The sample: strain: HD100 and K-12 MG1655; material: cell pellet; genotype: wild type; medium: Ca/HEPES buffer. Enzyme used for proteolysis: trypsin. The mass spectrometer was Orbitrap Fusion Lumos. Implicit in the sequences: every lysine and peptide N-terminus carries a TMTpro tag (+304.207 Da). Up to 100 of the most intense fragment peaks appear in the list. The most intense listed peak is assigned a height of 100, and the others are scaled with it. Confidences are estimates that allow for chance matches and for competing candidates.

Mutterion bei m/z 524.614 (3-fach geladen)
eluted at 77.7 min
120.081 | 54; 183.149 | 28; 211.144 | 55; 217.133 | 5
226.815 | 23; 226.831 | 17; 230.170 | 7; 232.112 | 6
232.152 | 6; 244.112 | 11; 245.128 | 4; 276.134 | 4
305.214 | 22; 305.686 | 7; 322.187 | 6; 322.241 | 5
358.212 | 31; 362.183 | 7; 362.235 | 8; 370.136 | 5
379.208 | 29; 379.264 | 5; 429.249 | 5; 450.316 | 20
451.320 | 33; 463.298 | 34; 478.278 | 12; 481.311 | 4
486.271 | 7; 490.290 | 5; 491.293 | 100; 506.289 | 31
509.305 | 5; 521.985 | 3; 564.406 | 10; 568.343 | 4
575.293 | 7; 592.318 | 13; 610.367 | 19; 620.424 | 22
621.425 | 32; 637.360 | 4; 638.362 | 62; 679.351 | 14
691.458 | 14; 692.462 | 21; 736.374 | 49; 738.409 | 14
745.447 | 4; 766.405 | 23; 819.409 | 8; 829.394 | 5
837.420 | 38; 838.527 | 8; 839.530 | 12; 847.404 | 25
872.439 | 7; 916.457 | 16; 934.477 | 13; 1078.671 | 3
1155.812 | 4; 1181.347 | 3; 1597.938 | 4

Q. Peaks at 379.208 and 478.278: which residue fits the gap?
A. They sit 99.070 apart, and that matches valine (V) (residue mass 99.068).

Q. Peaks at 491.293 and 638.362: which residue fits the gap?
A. Peak-to-peak difference 147.069; matches phenylalanine (F), residue mass 147.068.

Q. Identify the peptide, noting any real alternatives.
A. WFPTGSNVGFR
Estimated confidence: 0.99

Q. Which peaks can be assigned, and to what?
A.
- 120.08: imm F
- 217.13: FP-CO internal
- 245.13: FP internal
- 305.21: intact tag
- 322.19: y2
- 362.18: y3-NH3
- 379.21: y3
- 463.30: a1
- 478.28: y4
- 491.29: b1
- 575.29: y5-NH3
- 592.32: y5
- 610.37: a2
- 638.36: b2
- 679.35: y6
- 736.37: y7
- 819.41: y8-H2O
- 837.42: y8
- 916.46: y9-H2O
- 934.48: y9

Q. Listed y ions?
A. y2, y3, y4, y5, y6, y7, y8 and y9.